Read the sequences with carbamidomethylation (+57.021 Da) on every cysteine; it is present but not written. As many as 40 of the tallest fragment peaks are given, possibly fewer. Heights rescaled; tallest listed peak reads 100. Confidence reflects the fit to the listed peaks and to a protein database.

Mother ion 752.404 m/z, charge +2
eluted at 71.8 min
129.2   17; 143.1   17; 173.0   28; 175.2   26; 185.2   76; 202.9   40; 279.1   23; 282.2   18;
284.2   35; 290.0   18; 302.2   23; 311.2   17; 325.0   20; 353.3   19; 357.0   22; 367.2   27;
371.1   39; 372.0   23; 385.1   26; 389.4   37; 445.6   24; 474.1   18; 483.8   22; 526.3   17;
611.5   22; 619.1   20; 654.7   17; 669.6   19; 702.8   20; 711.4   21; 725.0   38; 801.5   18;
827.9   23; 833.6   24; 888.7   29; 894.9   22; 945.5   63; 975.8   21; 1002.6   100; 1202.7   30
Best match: TTVSLGGSVEALVDR
Estimated probability: 0.99
Modified residues: none
Molecular formula: C63H110N18O24
Theoretical neutral mass: 1502.7940 Da
Share of listed intensity explained: 39%
Bond coverage: 5 of 14
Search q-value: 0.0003
Observed mass: 1502.793 Da
Ions assigned: 175.2 y1 or a2, 185.2 b2-H2O, 284.2 b3-H2O, 302.2 b3, 389.4 y3 or b4, 801.5 y7, 888.7 y8, 945.5 y9, 1002.6 y10, 1202.7 y12

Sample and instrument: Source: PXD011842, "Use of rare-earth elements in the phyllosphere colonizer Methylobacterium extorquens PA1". Organism of origin: Methylorubrum extorquens PA1. Sample details: strain: PA1; material: bacterial cells. Protease for the digest: trypsin. Setup: Orbitrap Fusion, HCD. MS2 resolution: low (0.5 m/z tolerance).